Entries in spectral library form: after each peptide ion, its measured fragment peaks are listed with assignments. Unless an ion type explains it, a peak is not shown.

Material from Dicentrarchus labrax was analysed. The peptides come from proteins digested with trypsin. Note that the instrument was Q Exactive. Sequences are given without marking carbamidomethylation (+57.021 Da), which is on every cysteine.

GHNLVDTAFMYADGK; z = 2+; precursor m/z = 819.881
120.081	160	immonium F
129.102	193	y1-H2O
130.086	77	y1-NH3
136.076	187	immonium Y
147.113	95	y1
167.092	222	a2
195.087	999	b2
204.134	272	y2
291.119	207	b3-H2O
292.103	70	b3-NH3
309.130	426	b3
319.161	168	y3
390.197	203	y4
394.219	89	a4
422.214	273	b4
521.283	131	b5
553.261	253	y5
684.302	130	y6
831.369	78	y7
902.406	76	y8
1003.454	87	y9
1118.477	198	y10
1217.549	148	y11
1330.636	69	y12
1444.670	91	y13
Probability correct: 0.99

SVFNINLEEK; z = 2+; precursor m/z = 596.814
84.045	31	immonium E-H2O
84.081	53	immonium K-NH3
86.097	210	immonium L/I
87.056	67	immonium N
102.055	27	immonium E
120.081	609	immonium F
129.102	75	y1-H2O
130.086	47	y1-NH3
147.113	68	y1
159.113	999	a2
187.108	228	b2
200.139	56	NI-CO internal
228.134	101	NI internal
258.145	54	y2-H2O
262.118	199	FN internal
276.155	74	y2
334.175	26	b3
342.178	23	NIN internal
357.176	27	NLE internal
375.202	23	FNI internal
387.187	78	y3-H2O
405.198	61	y3
489.245	30	FNIN internal
518.282	86	y4
615.298	25	y5-NH3
632.324	187	y5
745.407	141	y6
842.425	26	y7-NH3
859.451	129	y7
1006.519	155	y8
Probability correct: 0.99

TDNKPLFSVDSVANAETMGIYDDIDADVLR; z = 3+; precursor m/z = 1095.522
243.145	61	NK internal
257.124	41	ANA internal
284.124	73	SVD-H2O internal
288.202	59	y2
290.116	45	TMG internal
302.134	89	SVD internal
331.124	40	b3
358.212	50	PLF internal
387.271	234	y3
394.124	37	YDD internal
442.193	38	b4-NH3
459.219	50	b4
502.298	67	y4
573.335	334	y5
659.340	62	PLFSVD internal
669.355	63	b6
688.362	188	y6
780.387	55	b15²⁺
801.445	243	y7
816.424	126	b7
903.457	48	b8
916.472	296	y8
1002.525	56	b9
1031.499	403	y9
1117.552	64	b10
1186.573	48	b11-H2O
1194.562	999	y10
1204.583	54	b11
1303.651	85	b12
1307.646	191	y11
1364.668	732	y12
1374.688	76	b13
1488.729	42	b14
1495.707	215	y13
1596.755	205	y14
1725.797	81	y15
1796.833	41	y16
Probability correct: 0.99